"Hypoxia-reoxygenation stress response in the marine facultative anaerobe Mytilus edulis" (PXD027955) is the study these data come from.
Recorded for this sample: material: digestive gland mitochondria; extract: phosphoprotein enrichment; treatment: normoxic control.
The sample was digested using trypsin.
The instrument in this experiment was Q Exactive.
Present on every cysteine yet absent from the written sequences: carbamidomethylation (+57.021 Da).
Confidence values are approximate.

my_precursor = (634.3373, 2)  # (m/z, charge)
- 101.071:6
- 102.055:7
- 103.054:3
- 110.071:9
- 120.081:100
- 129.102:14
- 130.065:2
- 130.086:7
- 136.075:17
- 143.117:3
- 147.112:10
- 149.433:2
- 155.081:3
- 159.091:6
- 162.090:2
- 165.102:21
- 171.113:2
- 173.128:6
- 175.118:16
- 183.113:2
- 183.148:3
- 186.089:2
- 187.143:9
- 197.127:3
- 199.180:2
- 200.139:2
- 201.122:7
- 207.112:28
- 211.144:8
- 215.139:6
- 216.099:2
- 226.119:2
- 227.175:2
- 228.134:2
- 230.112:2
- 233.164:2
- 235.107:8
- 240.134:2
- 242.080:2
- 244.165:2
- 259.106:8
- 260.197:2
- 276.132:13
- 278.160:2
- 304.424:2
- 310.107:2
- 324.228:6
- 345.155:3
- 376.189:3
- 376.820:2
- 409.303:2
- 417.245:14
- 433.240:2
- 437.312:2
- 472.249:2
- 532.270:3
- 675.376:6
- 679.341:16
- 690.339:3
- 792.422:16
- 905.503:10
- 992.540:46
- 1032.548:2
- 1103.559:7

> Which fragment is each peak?
y1 = 175.118; y3 = 417.245; y4 = 532.270; y5 = 679.341; y6 = 792.422; y7 = 905.503; y8 = 992.540; b2 = 276.132; y9-17 = 1103.559; b2-17 = 259.106; b3-18 = 345.155; internal SL-28 = 173.128; internal SL-18 = 183.113; internal LI-28 = 199.180; internal SL = 201.122; internal QS = 216.099; internal LI = 227.175; internal IFD = 376.189; imm Q = 101.071; imm E = 102.055; imm F = 120.081

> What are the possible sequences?
FQSLIFDLER [confident, 99%]

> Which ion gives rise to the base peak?
At m/z 120.081 the ion is imm F, which denotes the immonium ion of phenylalanine.

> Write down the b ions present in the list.
b2.

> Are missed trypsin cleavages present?
No missed cleavages.

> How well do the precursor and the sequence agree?
Taking 634.3377 as the calculated m/z, the error equals -0.6 ppm.